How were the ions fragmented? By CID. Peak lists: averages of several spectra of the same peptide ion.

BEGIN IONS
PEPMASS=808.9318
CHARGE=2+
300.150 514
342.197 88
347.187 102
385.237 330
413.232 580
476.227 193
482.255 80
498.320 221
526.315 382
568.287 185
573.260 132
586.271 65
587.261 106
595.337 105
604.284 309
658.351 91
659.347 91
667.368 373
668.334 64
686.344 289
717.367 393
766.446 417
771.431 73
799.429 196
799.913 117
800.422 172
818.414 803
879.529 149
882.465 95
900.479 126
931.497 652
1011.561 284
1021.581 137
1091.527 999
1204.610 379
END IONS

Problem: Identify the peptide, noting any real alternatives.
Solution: LADLLC(cam)LTLQEAEK
Match confidence: almost certain, 99%
Could also be: -

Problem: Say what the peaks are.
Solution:
347.187,y3 +AEK
476.227,y4 +E
604.284,y5 +Q
717.367,y6 +L
818.414,y7 +T
931.497,y8 +L
1091.527,y9 +C(cam)
1204.610,y10 +L
659.347,y11²⁺ +L
300.150,b3 +LAD
413.232,b4 +L
526.315,b5 +L
686.344,b6 +C(cam)
799.429,b7 +L
900.479,b8 +T
586.271,y5-H2O
587.261,y5-NH3
668.334,b6-H2O
882.465,b8-H2O
385.237,a4
498.320,a5
658.351,a6
771.431,a7
799.913,p-H2O²⁺
342.197,internal DLL
800.422,p-H2O²⁺ 13C

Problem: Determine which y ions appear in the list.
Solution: y3, y4, y5, y6, y7, y8, y9, y10 and y11.

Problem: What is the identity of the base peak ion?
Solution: What appears at m/z 1091.527 is y9, namely the last 9 residues (CLTLQEAEK), charge 1+.

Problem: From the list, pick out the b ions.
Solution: b3, b4, b5, b6, b7 and b8.